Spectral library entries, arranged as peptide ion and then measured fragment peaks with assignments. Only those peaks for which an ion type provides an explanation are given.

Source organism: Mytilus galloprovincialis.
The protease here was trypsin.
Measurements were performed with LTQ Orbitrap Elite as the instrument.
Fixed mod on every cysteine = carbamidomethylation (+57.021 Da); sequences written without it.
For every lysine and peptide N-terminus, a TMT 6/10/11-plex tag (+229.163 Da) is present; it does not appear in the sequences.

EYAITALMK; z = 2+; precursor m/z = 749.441
230.170 / 100 cleaved tag
593.312 / 68 b3
359.213 / 55 b1
522.275 / 54 b2
376.275 / 32 y1
331.217 / 29 a1
807.446 / 28 b5
706.398 / 24 b4
878.482 / 22 b6
507.315 / 19 y2
620.398 / 18 y3
565.318 / 18 a3
494.280 / 17 a2
792.485 / 15 y5
691.435 / 14 y4
860.467 / 13 b6-H2O
678.399 / 9 a4
976.602 / 8 y7
789.433 / 8 b5-H2O
136.075 / 7 Imm-Y
991.560 / 7 b7
268.166 / 6 int(AIT-H2O)
286.176 / 5 int(AIT)
Probability: 99%

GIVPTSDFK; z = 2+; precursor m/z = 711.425
400.276 / 100 b2
230.170 / 92 cleaved tag
372.281 / 78 a2
287.192 / 70 b1
923.502 / 64 y6
499.343 / 53 b3
523.344 / 47 y2
376.276 / 33 y1
471.349 / 24 a3
259.196 / 15 a1
725.402 / 15 y4
401.166 / 14 int(PTSD)
899.503 / 12 b7
826.452 / 11 y5
1022.566 / 10 y7
638.367 / 6 y3
120.081 / 5 Imm-F
905.486 / 5 y6-H2O
620.362 / 3 y3-H2O
697.443 / 2 b5
Probability: 99%

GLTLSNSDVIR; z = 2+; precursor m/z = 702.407
230.170 / 100 cleaved tag
175.119 / 76 y1
1017.540 / 72 b8
387.271 / 65 y3
501.324 / 55 b3
287.192 / 36 b1
614.407 / 35 b4
1403.796 / 26 precursor
400.275 / 25 b2
271.176 / 25 y2-NH3
372.281 / 24 a2
790.405 / 19 y7
815.480 / 14 b6
158.092 / 14 y1-NH3
1004.538 / 13 y9
903.484 / 13 y8
259.196 / 12 a1
404.141 / 11 int(SNSD)
288.203 / 10 y2
683.429 / 10 b5-H2O
473.327 / 10 a3
483.312 / 8 b3-H2O
1117.610 / 7 y10
586.413 / 6 a4
1000.514 / 6 b8-NH3
1116.607 / 6 b9
Probability: 99%

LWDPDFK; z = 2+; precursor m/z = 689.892
230.170 / 100 cleaved tag
735.426 / 48 y4
644.361 / 42 b3
523.344 / 29 y2
343.254 / 26 b1
315.259 / 19 a1
376.275 / 16 y1
856.439 / 10 b5
529.333 / 8 b2
120.080 / 8 Imm-F
159.091 / 4 Imm-W
Probability: 98%